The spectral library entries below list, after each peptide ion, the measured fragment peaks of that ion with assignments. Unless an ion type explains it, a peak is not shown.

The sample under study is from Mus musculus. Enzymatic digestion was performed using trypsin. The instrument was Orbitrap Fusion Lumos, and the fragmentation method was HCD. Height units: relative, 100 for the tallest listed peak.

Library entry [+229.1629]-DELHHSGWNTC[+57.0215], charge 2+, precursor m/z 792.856
159.092	8	imm(W)
179.048	9	y(1)
207.088	1	HS-H2O internal
216.098	3	NT internal
216.113	1	GW-CO internal
225.098	9	HS internal
230.170	4	whole tag
244.108	3	GW internal
247.130	1	HH-CO internal
262.086	2	y(2)-H2O
264.109	2	HSG-H2O internal
275.125	4	HH internal
280.096	8	y(2)
282.120	5	HSG internal
301.130	2	WN internal
331.140	3	SGW internal
345.197	13	b(1)
358.151	2	GWN internal
376.129	5	y(3)-H2O
377.113	7	y(3)-NH3
394.139	2	y(3)
431.225	11	b(5)++
445.183	2	SGWN internal
446.245	10	a(2)
465.736	7	b(6)-H2O++
468.199	2	HSGW internal
474.240	47	b(2)
494.246	12	b(7)-H2O++
503.252	18	b(7)++
559.329	15	a(3)
563.192	2	y(4)-NH3
587.324	67	b(3)
596.291	3	b(8)++
620.214	2	y(5)-NH3
644.307	4	b(9)-H2O++
644.800	2	b(9)-NH3++
653.313	13	b(9)++
694.831	4	b(10)-H2O++
695.323	2	b(10)-NH3++
696.388	44	a(4)
706.372	2	b(4)-H2O
707.246	2	y(6)-NH3
724.383	100	b(4)
783.851	2	p-H2O++
784.343	3	p-NH3++
833.446	10	a(5)
843.320	3	y(7)-H2O
844.305	3	y(7)-NH3
861.331	6	y(7)
861.441	14	b(5)
920.478	2	a(6)
930.462	3	b(6)-H2O
948.473	5	b(6)
987.483	1	b(7)-H2O
998.388	2	y(8)
1005.494	4	b(7)
Match confidence: 99%

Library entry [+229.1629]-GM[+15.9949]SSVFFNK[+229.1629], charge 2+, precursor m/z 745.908
230.170	20	whole tag
259.197	1	a(1)
287.191	3	b(1)
370.229	2	b(2)-CH4SO
376.275	6	y(1)
457.260	2	b(3)-CH4SO
473.292	1	y(2)-NH3
490.319	7	y(2)
544.292	7	b(4)-CH4SO
608.291	2	b(4)
637.387	9	y(3)
643.361	11	b(5)-CH4SO
679.364	1	a(5)
707.359	2	b(5)
713.908	100	p-CH4SO++
784.455	12	y(4)
790.429	10	b(6)-CH4SO
854.427	1	b(6)
883.522	4	y(5)
937.497	6	b(7)-CH4SO
970.554	11	y(6)
1051.539	5	b(8)-CH4SO
1057.587	7	y(7)
1140.622	2	y(8)-CH4SO
Match confidence: 99%

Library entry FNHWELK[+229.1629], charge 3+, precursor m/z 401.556
120.081	92	imm(F)
159.092	27	imm(W)
224.114	4	NH-CO internal
230.170	29	whole tag
252.109	25	NH internal
296.151	5	HW-CO internal
316.129	1	WE internal
324.146	6	HW internal
359.249	4	y(1)-NH3
371.182	2	a(3)
376.276	100	y(1)
381.167	10	b(3)-H2O
382.151	10	b(3)-NH3
399.178	18	b(3)
435.178	3	HWE-H2O internal
438.188	5	NHW internal
453.188	1	HWE internal
489.360	35	y(2)
557.260	2	a(4)
567.232	2	NHWE internal
568.229	2	b(4)-NH3
585.255	2	b(4)
600.391	10	y(3)-H2O
618.402	15	y(3)
787.455	1	y(4)-NH3
804.481	11	y(4)
Match confidence: 90%